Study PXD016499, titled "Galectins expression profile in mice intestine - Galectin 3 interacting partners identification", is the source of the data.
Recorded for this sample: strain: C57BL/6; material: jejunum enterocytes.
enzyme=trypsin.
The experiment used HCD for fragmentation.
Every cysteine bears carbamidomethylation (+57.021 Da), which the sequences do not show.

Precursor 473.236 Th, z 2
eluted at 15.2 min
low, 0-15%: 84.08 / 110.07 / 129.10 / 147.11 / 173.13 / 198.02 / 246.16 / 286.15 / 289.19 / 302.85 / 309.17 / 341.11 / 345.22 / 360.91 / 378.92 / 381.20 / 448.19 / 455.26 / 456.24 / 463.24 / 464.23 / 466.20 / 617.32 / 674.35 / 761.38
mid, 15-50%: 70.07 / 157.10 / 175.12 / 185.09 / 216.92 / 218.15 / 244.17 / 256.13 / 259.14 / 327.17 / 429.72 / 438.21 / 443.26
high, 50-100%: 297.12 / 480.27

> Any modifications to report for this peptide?
No, none.

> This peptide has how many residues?
Residue count: 9.

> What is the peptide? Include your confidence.
1. SPSGHPHAR, probability 99%

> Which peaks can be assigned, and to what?
y1 175.12; y2 246.16; y4 480.27; y5++ 309.17; y6 674.35; y7 761.38; y7++ 381.20; y8++ 429.72; b2 185.09; b5 466.20; y4-NH3 463.24; b5-H2O 448.19; a2 157.10; a5 438.21; prec-H2O++ 464.23; imm. P 70.07; imm. H 110.07

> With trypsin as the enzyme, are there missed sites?
None were missed.

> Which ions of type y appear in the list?
y1, y2, y4, y5, y6, y7 and y8.